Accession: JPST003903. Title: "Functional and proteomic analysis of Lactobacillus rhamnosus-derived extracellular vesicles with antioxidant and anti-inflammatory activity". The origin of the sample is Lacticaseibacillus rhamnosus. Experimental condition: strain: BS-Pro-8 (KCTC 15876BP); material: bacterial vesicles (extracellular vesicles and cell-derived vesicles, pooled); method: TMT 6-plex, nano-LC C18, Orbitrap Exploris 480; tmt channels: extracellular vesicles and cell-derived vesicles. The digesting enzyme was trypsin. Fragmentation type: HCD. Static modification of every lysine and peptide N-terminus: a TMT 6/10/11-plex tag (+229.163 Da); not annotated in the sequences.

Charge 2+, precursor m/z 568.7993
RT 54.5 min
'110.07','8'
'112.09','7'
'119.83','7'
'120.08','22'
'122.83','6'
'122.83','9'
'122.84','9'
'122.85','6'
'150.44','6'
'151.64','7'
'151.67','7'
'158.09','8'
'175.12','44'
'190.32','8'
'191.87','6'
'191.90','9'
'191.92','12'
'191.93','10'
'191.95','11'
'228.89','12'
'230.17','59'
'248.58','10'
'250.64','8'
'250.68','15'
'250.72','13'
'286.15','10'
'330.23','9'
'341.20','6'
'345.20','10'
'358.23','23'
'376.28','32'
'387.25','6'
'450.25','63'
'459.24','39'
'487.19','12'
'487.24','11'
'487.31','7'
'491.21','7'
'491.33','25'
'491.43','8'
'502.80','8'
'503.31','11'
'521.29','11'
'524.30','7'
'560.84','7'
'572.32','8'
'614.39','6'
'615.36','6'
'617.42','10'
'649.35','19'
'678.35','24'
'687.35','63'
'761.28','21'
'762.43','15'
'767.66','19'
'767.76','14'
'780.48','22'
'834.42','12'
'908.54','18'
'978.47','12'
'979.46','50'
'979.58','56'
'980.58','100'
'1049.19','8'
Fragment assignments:
y1 +R	175.12
y3 +FQ	450.25
y5 +ID	678.35
b2 +ND	459.24
b3 +I	572.32
b4 +D	687.35
b5 +F	834.42
y1-NH3	158.09
y2-NH3	286.15
immonium R-NH3	112.09
immonium F	120.08
whole tag	230.17
First choice: NDIDFQR [90%]
Modified residues: only the fixed ones
Mass error: +1.4 ppm
Source protein: UvrABC system protein B (uvrB, A0AAX0K4U5)
Precursor neutral mass: 1135.584 Da